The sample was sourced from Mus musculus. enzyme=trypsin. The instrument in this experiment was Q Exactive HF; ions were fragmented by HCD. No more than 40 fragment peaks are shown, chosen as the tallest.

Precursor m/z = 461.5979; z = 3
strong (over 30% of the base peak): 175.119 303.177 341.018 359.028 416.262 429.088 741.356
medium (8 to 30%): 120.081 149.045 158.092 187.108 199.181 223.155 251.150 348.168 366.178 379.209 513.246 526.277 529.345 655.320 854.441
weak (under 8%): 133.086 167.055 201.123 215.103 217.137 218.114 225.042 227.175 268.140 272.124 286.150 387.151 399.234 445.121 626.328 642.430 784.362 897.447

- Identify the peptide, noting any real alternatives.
  HLDFLDILLGAR
ID confidence: 0.99

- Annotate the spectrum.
  416.262 y4, 303.177 y3, 741.356 b6, 175.119 y1, 120.081 F immonium, 529.345 y5, 251.150 b2, 513.246 b4, 158.092 y1-NH3, 854.441 b7, 366.178 b3, 348.168 b3-H2O, 223.155 a2, 199.181 int. IL-CO, 286.150 y3-NH3, 626.328 b5, 399.234 y4-NH3, 642.430 y6, 227.175 int. IL

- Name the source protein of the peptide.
  Cytochrome P450 4B1 (Cyp4b1, Q64462), residues 282 to 293.

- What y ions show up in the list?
  y1, y3, y4, y5 and y6.